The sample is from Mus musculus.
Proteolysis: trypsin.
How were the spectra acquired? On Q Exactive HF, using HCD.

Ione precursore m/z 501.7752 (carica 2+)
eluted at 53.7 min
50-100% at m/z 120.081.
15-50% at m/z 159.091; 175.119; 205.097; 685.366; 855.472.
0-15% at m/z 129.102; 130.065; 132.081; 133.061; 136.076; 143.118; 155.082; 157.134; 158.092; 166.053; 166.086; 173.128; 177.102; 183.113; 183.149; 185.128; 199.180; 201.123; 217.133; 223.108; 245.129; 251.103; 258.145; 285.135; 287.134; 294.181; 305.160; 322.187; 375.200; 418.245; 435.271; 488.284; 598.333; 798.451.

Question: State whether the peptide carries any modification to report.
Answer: No.

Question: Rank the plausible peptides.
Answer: FGLSYLFR, probability 99%

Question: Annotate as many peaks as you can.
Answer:
imm F: 120.081
imm Y: 136.076
y1-17: 158.092
internal LS-28: 173.128
y1: 175.119
a2: 177.102
internal LS-18: 183.113
internal LS: 201.123
b2: 205.097
internal SY-28: 223.108
internal SY: 251.103
internal GLS: 258.145
y2-17: 305.160
y2: 322.187
y3-17: 418.245
y3: 435.271
y4: 598.333
y5: 685.366
y6: 798.451
y7: 855.472

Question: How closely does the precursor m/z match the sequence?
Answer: m/z (calc) = 501.7740; error = +2.4 ppm.

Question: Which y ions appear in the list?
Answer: y1, y2, y3, y4, y5, y6 and y7.